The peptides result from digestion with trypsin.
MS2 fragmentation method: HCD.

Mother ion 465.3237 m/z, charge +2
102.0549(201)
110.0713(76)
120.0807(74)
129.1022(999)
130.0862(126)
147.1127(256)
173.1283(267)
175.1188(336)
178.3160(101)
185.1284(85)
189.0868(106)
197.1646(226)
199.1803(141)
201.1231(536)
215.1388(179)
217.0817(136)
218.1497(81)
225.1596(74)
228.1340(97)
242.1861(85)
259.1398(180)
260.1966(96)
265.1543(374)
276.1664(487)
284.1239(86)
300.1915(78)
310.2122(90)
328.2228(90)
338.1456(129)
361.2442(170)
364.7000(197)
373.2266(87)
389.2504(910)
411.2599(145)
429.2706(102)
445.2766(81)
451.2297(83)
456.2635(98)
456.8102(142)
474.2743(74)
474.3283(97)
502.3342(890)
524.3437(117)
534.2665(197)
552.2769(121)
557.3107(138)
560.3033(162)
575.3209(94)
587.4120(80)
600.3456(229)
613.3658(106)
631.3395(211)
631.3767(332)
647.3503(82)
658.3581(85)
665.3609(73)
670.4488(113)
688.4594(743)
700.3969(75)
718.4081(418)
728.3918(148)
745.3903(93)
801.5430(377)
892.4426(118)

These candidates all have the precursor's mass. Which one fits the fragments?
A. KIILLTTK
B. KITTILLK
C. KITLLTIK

Choice C (KITLLTIK).

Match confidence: 99%
Peak labels:
y1 +K: 147.1127
y2 +I: 260.1966
y3 +T: 361.2442
y4 +L: 474.3283
y5 +L: 587.4120
y6 +T: 688.4594
y7 +I: 801.5430
b2 +KI: 242.1861
b6: 670.4488
y1-H2O: 129.1022
y1-NH3: 130.0862
b2-NH3: 225.1596
precursor-NH3 2+: 456.8102
Further peaks fit a co-eluting peptide: KLMTTTSELITR, charge 3, m/z 465.26; its peaks: y1 175.1188, y2 276.1664, b3 373.2266, y3 389.2504, b4 474.2743, y4 502.3342, b5 575.3209, y5 631.3767, y6 718.4081, b8 892.4426